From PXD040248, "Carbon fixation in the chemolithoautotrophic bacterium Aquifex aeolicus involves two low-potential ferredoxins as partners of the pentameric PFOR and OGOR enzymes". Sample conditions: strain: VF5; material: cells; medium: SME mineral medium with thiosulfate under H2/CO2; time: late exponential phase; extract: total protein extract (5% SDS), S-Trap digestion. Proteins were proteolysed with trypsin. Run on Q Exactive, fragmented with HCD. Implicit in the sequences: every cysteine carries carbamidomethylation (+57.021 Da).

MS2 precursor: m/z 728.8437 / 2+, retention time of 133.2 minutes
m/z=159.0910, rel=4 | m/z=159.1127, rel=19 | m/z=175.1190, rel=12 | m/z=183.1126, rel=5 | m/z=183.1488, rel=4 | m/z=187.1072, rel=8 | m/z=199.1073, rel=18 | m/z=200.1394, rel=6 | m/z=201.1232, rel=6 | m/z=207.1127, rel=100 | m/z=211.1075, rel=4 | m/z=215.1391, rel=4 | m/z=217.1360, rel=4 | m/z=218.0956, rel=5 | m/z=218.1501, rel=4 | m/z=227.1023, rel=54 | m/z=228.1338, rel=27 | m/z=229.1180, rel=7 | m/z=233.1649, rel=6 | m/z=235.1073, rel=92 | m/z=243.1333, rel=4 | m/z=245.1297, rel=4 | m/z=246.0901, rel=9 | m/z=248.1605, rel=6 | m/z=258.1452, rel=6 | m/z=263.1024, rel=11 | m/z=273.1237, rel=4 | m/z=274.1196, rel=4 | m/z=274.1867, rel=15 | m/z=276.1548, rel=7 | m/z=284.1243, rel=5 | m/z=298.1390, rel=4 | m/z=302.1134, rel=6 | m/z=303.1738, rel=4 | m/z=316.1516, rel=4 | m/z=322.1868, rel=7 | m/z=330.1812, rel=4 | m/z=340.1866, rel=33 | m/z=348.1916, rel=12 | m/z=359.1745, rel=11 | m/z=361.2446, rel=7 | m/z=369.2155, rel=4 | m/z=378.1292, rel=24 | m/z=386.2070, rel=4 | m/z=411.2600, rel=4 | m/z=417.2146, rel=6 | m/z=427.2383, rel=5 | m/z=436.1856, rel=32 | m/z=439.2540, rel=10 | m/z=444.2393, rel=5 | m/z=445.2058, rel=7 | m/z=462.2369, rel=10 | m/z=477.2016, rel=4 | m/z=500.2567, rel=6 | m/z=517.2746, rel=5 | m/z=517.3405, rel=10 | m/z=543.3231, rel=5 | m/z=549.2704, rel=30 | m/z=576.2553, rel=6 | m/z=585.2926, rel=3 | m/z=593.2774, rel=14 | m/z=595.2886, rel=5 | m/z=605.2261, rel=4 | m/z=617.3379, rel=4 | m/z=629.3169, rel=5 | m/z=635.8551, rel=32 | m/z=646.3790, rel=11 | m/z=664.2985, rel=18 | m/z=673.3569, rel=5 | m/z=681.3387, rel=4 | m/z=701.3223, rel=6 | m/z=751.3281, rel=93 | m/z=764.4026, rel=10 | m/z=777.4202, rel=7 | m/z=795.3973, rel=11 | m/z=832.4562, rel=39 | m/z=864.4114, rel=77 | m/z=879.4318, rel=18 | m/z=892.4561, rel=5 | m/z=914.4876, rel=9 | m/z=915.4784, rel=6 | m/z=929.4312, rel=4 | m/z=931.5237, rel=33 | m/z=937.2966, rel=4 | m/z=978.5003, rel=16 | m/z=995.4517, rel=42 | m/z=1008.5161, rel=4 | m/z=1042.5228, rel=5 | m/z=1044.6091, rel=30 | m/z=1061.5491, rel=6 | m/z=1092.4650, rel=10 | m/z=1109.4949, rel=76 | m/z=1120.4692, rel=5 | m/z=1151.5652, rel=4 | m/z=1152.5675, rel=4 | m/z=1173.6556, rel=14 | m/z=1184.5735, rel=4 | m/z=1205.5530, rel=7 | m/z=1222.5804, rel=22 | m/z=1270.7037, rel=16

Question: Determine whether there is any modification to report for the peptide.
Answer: No.

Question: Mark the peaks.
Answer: int(IS-H2O) 183.1126, int(IN-CO) 200.1394, int(IS) 201.1232, a2 207.1127, int(MI-CO) 217.1360, int(NM-CO) 218.0956, int(IN) 228.1338, int(DL) 229.1180, b2 235.1073, int(MI) 245.1297, int(NM) 246.0901, y2-H2O 258.1452, int(LC) 274.1196, y2 276.1548, int(ISD-H2O) 298.1390, int(ISD) 316.1516, b3-H2O 330.1812, b3 348.1916, int(INM) 359.1745, y3 436.1856, b4-NH3 445.2058, b4 462.2369, y4 549.2704, b5 593.2774, y5 664.2985, y6 751.3281, y7 864.4114, y8 995.4517, y9-NH3 1092.4650, y9 1109.4949, y10-NH3 1205.5530, y10 1222.5804

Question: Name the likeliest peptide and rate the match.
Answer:
* SFINMISDLCEK (high, 99%)

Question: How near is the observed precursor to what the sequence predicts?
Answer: The deviation from the calculated m/z of 728.8442 is -0.6 ppm.

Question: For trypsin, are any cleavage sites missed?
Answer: No missed sites.

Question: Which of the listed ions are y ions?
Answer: y2, y3, y4, y5, y6, y7, y8, y9 and y10.

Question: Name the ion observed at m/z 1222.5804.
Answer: m/z 1222.5804, ion y10, the last 10 residues (INMISDLCEK), charge 1+.